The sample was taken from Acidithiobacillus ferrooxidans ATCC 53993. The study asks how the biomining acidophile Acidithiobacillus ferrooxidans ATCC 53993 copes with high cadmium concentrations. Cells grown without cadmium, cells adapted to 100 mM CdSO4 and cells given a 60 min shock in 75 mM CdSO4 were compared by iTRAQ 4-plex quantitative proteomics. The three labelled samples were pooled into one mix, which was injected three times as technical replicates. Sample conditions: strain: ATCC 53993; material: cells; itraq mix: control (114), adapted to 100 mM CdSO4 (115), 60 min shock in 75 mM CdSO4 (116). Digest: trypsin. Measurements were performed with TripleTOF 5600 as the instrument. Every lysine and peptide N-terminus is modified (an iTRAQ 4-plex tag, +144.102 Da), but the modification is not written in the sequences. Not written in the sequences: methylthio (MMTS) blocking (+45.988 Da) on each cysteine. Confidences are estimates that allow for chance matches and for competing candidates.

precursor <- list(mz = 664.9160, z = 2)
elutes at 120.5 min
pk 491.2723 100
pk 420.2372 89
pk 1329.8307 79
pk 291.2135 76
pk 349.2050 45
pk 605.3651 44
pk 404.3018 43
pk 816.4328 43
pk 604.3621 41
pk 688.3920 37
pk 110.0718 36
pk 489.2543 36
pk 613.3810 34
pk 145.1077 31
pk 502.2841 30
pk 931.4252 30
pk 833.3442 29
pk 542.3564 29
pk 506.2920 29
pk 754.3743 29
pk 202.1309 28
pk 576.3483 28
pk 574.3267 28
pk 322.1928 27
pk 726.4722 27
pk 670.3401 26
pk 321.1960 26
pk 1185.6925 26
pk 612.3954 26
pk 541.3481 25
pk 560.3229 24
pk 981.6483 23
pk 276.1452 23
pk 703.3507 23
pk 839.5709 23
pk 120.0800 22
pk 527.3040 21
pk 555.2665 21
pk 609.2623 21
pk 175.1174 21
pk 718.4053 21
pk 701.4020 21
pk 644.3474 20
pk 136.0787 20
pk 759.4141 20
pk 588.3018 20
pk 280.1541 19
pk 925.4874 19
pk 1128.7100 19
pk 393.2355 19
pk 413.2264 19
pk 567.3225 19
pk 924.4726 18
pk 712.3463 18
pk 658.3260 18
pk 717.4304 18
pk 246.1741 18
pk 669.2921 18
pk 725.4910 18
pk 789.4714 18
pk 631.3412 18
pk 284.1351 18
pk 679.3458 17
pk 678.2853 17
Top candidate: GFAALIAHLK
How sure: confident
Modified residues: only the fixed ones
Chemical formula: C58[13C]6H105N15[15N]2O13
Calculated monoisotopic mass: 1327.8220 Da
Backbone bonds with an ion: 9 of 9
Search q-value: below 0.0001
Taxon: Acidithiobacillus ferrooxidans
Order not shown by the fragments: none
Fragment matches: 110.0718 is imm(H) | 120.0800 is imm(F) | 145.1077 is intact tag | 202.1309 is b1 | 291.2135 is y1 | 349.2050 is b2 | 404.3018 is y2 | 420.2372 is b3 | 491.2723 is b4 | 541.3481 is y3 | 604.3621 is b5 | 612.3954 is y4 | 717.4304 is b6 | 725.4910 is y5